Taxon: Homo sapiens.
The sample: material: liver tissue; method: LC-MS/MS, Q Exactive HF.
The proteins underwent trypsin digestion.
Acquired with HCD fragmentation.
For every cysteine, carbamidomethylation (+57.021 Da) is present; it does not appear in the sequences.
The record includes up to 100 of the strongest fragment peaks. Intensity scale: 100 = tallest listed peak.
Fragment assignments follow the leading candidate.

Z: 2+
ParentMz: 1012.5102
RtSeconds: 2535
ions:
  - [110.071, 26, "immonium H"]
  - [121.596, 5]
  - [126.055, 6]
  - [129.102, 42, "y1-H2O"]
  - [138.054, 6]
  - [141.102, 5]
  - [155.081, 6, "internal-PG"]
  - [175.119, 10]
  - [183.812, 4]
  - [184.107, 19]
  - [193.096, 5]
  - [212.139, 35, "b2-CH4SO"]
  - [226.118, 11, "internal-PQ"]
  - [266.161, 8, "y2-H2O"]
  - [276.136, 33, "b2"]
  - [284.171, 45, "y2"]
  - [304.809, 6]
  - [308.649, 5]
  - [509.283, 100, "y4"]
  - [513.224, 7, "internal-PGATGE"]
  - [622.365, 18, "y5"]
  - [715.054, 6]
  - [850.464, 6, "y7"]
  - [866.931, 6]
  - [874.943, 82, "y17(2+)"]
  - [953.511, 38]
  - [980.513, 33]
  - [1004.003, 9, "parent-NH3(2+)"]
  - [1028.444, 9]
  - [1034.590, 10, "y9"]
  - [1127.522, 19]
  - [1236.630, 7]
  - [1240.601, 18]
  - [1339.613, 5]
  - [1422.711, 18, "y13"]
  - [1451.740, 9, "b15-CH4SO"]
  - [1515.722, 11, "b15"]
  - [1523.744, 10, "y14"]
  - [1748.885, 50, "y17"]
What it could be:
1) M[+15.9949]KPGATGESDLAEVLPQHK [0.90]
Mods: oxidation on M1
Monoisotopic mass: 2023.0044 Da
Mass error: +0.7 ppm
Intensity explained: 72%
Bond coverage: 8 of 18
Protein: Acyl-CoA dehydrogenase family member 11 (ACAD11, Q709F0)
Protein's organism: Homo sapiens
Measured neutral mass: 2023.006 Da
Residues whose order the peaks leave open: M1-K2, P3-A5, G7-D10, L11-A12, E13-V14, P16-Q17, H18-K19